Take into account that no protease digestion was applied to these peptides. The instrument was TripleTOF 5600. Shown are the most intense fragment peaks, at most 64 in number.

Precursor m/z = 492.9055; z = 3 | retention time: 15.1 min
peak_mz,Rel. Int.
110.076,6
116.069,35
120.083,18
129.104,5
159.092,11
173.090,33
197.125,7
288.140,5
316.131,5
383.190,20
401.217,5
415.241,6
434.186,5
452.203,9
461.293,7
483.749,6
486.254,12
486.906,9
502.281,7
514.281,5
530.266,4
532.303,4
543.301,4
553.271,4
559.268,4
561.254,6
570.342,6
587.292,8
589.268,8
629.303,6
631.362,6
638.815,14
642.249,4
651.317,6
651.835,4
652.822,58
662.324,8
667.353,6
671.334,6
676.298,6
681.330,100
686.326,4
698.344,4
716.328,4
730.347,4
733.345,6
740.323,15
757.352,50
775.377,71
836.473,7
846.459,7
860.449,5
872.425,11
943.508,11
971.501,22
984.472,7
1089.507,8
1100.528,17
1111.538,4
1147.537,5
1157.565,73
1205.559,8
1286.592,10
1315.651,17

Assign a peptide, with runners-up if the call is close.
WQHHSVPVEGFGP 99%

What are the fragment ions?
681.330: b12^2+, 1157.565: b10, 775.377: b6, 652.822: b11^2+, 757.352: b6-H2O, 116.069: y1, 173.090: y2, 971.501: b8, 383.190: internal PVEG, 120.083: imm(F), 1100.528: b9, 486.254: b8^2+, 872.425: b7, 159.092: imm(W), 943.508: a8, 1286.592: b11-H2O, 486.906: parent-H2O^3+, 452.203: b3, 589.268: b4, 587.292: y6-H2O, 676.298: b5, 434.186: b3-H2O, 530.266: internal PVEGF

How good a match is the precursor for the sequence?
The error is 0.0 ppm, given a calculated m/z of 492.9055.

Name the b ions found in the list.
b3, b4, b5, b6, b7, b8, b9, b10, b11 and b12.